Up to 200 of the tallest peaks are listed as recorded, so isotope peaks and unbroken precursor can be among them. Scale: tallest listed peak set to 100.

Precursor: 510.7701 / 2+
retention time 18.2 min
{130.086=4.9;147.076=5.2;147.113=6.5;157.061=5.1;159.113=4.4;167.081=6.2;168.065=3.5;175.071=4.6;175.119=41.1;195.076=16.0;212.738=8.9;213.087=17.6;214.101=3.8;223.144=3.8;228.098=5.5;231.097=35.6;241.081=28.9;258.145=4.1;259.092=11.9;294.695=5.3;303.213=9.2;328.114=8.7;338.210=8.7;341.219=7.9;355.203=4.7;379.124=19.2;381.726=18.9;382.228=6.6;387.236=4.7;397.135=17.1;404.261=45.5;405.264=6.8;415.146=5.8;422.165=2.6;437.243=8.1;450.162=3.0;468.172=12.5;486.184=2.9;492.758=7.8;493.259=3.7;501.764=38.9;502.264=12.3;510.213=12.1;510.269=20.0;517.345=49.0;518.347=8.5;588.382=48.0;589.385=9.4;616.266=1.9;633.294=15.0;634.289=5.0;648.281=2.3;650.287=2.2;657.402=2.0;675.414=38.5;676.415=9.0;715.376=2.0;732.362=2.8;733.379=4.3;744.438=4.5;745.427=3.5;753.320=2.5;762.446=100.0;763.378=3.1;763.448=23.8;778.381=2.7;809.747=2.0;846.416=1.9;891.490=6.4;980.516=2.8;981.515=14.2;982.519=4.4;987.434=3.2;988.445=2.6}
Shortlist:
* EESSALTKR, probability 99%
PTMs: none | Error: +0.9 ppm | Matched intensity: 70% | Bonds covered: 8 of 8 | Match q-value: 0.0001 | From protein: Proliferation marker protein Ki-67 (Mki67, E9PVX6) | Taxon: Mus musculus | Neutral mass: 1019.526 Da | Residues the ladder does not order: none
Assignments: 175.119 y1, 303.213 y2, 404.261 y3, 517.345 y4, 588.382 y5, 294.695 y5^2, 675.414 y6, 338.210 y6^2, 762.446 y7, 381.726 y7^2, 891.490 y8, 259.092 b2, 846.416 b8, 387.236 y3-NH3, 657.402 y6-H2O, 744.438 y7-H2O, 745.427 y7-NH3, 437.243 y8-H2O^2, 241.081 b2-H2O, 328.114 b3-H2O, 415.146 b4-H2O, 486.184 b5-H2O, 231.097 a2, 501.764 precursor-H2O^2, 147.076 int. SS-CO, 157.061 int. SS-H2O, 175.071 int. SS, 382.228 y7^2 13C, 405.264 y3 13C, 502.264 precursor-H2O^2 13C, 518.347 y4 13C, 589.385 y5 13C, 676.415 y6 13C, 763.448 y7 13C

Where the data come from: Taxonomy: Mus musculus. Protein digestion was performed with trypsin. Acquired on Q Exactive HF.